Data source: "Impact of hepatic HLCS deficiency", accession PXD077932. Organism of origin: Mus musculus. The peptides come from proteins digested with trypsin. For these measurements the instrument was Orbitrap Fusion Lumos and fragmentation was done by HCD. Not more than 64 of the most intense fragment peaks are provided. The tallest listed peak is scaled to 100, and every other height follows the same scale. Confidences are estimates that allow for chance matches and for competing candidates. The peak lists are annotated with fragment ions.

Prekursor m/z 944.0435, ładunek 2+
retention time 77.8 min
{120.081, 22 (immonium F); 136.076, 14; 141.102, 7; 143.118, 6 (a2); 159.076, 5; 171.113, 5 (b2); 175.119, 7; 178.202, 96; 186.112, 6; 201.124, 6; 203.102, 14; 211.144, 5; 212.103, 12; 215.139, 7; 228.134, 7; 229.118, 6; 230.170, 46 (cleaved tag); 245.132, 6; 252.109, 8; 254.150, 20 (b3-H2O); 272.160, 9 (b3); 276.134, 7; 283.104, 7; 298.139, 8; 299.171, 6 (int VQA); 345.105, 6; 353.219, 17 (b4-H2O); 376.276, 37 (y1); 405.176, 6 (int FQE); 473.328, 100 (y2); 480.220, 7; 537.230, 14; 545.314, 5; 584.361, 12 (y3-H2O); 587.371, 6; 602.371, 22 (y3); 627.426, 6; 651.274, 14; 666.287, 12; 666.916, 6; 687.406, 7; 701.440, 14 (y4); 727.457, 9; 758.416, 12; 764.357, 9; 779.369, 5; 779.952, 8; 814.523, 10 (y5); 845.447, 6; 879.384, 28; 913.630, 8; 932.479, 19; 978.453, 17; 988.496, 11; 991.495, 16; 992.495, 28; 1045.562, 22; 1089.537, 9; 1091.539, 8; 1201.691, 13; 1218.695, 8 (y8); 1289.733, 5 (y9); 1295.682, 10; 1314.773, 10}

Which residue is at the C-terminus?
Lysine (K).

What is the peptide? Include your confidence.
GLTVVQAFQELVEPK[TMT6plex]
Chance of being right: 99%